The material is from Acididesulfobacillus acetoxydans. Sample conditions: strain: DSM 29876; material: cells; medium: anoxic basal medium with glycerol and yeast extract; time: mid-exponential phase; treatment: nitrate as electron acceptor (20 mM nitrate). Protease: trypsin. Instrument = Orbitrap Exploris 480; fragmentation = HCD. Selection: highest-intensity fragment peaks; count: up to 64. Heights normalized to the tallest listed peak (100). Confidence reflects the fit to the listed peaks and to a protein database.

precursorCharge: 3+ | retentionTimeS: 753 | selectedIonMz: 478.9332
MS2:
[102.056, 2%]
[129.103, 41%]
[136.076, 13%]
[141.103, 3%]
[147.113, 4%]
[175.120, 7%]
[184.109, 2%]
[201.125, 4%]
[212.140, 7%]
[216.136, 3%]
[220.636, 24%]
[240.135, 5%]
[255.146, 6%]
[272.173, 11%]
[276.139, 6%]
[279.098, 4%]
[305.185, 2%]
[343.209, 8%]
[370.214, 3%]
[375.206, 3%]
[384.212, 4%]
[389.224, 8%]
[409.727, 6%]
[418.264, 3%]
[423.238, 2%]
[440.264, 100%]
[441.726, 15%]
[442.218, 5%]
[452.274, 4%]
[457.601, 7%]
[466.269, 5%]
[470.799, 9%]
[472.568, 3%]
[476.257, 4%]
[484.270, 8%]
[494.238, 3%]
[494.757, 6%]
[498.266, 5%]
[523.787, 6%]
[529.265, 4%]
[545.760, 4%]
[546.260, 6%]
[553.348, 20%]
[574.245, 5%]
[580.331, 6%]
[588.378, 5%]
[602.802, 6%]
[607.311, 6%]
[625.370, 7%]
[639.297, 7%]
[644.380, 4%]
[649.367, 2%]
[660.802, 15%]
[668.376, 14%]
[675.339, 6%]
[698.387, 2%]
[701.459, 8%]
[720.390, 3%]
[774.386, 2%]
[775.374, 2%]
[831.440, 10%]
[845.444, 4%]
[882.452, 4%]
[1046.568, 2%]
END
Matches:
#1 M[Oxidation]KISKYDLPAPR | 0.99
PTMs: oxidation on M1
Molecular formula: C64H107N17O18S
Monoisotopic mass: 1433.7701 Da
Precursor error: +5.4 ppm
Explained intensity: 59%
Cleavages seen: 11 of 11
From protein: Electron transfer flavoprotein subunit beta (DEACI_0459, A0A8S0X370)
Protein positions: 218-229
Residues the ladder does not order: none
Peak annotations:
| m/z | ion |
|---|---|
| 136.076 | imm Y |
| 175.120 | y1 |
| 201.125 | internal IS |
| 212.140 | b2-CH4SO |
| 216.136 | internal SK |
| 220.636 | y4++ |
| 255.146 | y2-NH3 |
| 272.173 | y2 |
| 276.139 | b2 |
| 279.098 | internal YD |
| 343.209 | y3 |
| 375.206 | b6-H2O++ |
| 384.212 | b6++ |
| 389.224 | b3 |
| 423.238 | y4-NH3 |
| 440.264 | y4 |
| 441.726 | b7++ |
| 457.601 | prec-CH4SO+++ |
| 476.257 | b4 |
| 498.266 | b8++ |
| 523.787 | y9++ |
| 553.348 | y5 |
| 580.331 | y10++ |
| 644.380 | y11++ |
| 668.376 | y6 |
| 831.440 | y7 |
| 882.452 | b7 |
| 1046.568 | y9 |